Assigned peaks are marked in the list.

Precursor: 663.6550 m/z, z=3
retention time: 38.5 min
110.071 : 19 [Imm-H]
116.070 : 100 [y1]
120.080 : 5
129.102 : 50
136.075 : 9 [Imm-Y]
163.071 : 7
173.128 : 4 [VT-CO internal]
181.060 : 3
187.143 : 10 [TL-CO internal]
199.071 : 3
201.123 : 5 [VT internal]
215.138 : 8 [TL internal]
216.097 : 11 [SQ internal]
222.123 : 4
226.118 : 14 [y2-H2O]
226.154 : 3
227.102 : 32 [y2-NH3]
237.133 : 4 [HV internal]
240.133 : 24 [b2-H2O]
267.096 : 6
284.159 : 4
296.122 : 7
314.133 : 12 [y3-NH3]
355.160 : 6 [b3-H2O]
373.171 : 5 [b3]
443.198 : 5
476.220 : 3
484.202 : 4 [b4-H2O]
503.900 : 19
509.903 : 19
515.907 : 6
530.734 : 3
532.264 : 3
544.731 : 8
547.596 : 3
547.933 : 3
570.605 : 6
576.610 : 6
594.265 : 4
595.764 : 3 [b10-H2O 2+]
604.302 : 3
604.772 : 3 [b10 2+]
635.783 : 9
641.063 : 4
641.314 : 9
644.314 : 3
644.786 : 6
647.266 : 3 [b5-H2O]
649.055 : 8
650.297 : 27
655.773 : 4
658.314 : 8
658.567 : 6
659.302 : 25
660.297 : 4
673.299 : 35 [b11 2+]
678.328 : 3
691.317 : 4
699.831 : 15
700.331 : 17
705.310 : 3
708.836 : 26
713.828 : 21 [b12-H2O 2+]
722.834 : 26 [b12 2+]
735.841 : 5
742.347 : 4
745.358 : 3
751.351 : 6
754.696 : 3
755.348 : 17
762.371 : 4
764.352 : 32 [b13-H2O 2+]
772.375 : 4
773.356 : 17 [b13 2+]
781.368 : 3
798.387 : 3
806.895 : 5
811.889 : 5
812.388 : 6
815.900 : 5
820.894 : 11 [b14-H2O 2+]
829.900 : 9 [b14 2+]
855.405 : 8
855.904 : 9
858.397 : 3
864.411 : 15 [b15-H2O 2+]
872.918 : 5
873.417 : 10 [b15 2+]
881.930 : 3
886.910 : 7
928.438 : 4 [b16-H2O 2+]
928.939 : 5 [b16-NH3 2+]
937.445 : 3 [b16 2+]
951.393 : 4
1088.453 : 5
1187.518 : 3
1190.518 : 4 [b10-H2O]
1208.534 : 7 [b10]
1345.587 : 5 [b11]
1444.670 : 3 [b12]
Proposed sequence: EKDEYACRVNHVTLSQP
Probability correct: 99%
Alternative assignments: nothing close
PTMs: none
Bond coverage: 8 of 16
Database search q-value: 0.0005
From protein: Beta-2-microglobulin (B2M, P61769)
Residues: 94-110
Taxon: Homo sapiens
Measured neutral mass: 1987.943 Da
Order not fixed by the main ion series: E1-D3, E4-N10

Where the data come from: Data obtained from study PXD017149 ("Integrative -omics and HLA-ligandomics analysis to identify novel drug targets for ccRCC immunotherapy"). This one is from Homo sapiens. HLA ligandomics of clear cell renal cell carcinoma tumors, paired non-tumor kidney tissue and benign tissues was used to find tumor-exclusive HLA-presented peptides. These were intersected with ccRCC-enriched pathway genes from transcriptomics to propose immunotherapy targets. Enzyme field: none; sample not digested. Run on LTQ Orbitrap, fragmented with HCD.